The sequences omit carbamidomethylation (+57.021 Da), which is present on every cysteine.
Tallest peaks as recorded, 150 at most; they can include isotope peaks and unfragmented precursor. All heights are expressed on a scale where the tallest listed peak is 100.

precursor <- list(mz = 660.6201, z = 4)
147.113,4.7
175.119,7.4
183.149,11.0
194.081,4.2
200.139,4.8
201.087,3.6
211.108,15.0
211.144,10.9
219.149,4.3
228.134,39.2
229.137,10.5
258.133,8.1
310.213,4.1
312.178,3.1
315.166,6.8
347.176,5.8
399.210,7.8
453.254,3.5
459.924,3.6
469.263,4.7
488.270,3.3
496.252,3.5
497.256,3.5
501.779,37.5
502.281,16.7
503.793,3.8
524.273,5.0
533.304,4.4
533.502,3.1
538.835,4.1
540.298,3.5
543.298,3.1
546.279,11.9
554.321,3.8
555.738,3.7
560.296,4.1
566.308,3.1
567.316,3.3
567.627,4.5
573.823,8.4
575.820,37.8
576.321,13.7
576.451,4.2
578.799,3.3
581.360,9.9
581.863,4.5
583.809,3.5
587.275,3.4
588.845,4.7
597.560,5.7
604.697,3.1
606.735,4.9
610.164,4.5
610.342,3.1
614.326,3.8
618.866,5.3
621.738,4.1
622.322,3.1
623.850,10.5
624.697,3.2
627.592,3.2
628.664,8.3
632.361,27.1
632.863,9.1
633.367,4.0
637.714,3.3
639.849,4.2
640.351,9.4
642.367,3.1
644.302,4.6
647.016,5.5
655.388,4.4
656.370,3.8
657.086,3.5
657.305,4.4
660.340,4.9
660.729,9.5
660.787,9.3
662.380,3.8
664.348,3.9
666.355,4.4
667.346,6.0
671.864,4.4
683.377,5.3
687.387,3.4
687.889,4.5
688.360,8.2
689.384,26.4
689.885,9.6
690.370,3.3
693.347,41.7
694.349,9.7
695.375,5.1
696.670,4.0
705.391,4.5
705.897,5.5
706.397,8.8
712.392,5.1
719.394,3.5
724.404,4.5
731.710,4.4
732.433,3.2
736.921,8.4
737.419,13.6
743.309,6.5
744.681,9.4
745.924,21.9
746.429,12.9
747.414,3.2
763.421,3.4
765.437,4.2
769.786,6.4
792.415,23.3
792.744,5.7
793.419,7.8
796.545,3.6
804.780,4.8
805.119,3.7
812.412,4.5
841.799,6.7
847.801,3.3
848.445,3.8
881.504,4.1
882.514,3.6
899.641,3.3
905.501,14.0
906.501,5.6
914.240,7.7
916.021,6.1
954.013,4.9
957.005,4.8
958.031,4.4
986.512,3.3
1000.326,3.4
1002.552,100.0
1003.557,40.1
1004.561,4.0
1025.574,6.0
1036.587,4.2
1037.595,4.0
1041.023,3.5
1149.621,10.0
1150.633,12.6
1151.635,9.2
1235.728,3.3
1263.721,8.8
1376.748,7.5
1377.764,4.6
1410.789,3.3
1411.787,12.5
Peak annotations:
  175.119 y1 +R
  312.178 y2 +H
  399.210 y3 +S
  546.279 y4 +F
  693.347 y5 +F
  347.176 y5(2+)
  792.415 y6 +V
  905.501 y7 +L
  453.254 y7(2+)
  1002.552 y8 +P
  501.779 y8(2+)
  1149.621 y9 +F
  1376.748 y11 +NI
  804.780 y21(3+)
  228.134 b2 +VQ
  315.166 b3 +S
  554.321 b10(2+)
  1263.721 b12 +GV
  632.361 b12(2+)
  689.384 b13(2+) +N
  745.924 b14(2+) +I
  566.308 y9-H2O(2+)
  211.108 b2-NH3
  573.823 b11-H2O(2+)
  623.850 b12-NH3(2+)
  736.921 b14-H2O(2+)
  737.419 b14-NH3(2+)
  916.021 b17-NH3(2+)
  200.139 a2
  1235.728 a12
  183.149 PL-CO internal
  211.144 PL internal
  310.213 PLV internal
  496.252 PQGVN internal
  229.137 b2 iso1
  502.281 y8(2+) iso1
  632.863 b12(2+) iso1
  633.367 b12(2+) iso2
  689.885 b13(2+) iso1
  694.349 y5 iso1
  746.429 b14(2+) iso1
  793.419 y6 iso1
  805.119 y21(3+) iso1
  906.501 y7 iso1
  1003.557 y8 iso1
  1004.561 y8 iso2
  1150.633 y9 iso1
  1151.635 y9 iso2
Match: VQSGLQLRPQGVNIFPLVFFSHR
Chance of being right: 0.99
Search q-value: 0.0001
Source protein: Trs120/TRAPPC9 first Ig-like domain-containing protein (TGME49_268330, S8GIF5)
Residues: 2272-2294
Precursor neutral mass: 2638.451 Da
Residues the ladder does not order: V1-Q2, G4-Q10, G11-V12

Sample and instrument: Origin (species): Toxoplasma gondii ME49. Recorded for this sample: extract: streptavidin enrichment of biotinylated proteins, in-gel tryptic digest. The digesting enzyme was trypsin.